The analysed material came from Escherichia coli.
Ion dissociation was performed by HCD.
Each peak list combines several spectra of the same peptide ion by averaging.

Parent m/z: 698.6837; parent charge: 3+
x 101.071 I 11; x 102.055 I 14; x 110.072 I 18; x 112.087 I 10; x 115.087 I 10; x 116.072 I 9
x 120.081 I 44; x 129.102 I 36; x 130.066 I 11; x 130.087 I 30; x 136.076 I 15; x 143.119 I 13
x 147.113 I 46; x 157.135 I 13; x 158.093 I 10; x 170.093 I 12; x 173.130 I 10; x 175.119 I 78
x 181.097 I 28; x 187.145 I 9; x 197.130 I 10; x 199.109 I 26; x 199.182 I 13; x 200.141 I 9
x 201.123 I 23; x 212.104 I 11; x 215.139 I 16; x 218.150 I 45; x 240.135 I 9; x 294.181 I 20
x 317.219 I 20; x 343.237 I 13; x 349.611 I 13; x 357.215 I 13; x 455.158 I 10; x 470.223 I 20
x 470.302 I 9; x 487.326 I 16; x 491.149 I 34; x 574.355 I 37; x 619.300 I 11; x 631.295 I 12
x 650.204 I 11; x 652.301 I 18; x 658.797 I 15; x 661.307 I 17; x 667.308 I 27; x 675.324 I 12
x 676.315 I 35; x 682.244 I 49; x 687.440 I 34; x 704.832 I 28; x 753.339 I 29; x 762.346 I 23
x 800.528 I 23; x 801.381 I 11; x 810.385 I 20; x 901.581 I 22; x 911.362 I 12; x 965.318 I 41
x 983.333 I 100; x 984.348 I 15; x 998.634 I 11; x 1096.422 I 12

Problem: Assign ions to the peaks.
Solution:
102.06: a1
120.08: immonium F
129.10: y1-H2O
130.09: y1-NH3
147.11: y1
200.14: y2-H2O
201.12: y2-NH3
218.15: y2
317.22: y3
357.22: int SGLV
470.30: y5-NH3
487.33: y5
574.36: y6
682.24: int PNDFAD[Cation:Na]
687.44: y7
800.53: y8
901.58: y9
965.32: b9-H2O
983.33: b9
984.35: b9 isotope
998.63: y10
1096.42: b10

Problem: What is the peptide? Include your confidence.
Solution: EGDPNDFADIPTLLSGLVAK with a sodium ion in place of a proton (+21.982 Da) (unlocalised), high

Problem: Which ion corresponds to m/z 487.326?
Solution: m/z 487.326 is assigned as y5, that is, the last 5 residues (GLVAK), charge 1+.

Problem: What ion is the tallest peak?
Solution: m/z 983.333 represents b9, namely the first 9 residues (EGDPNDFAD), charge 1+.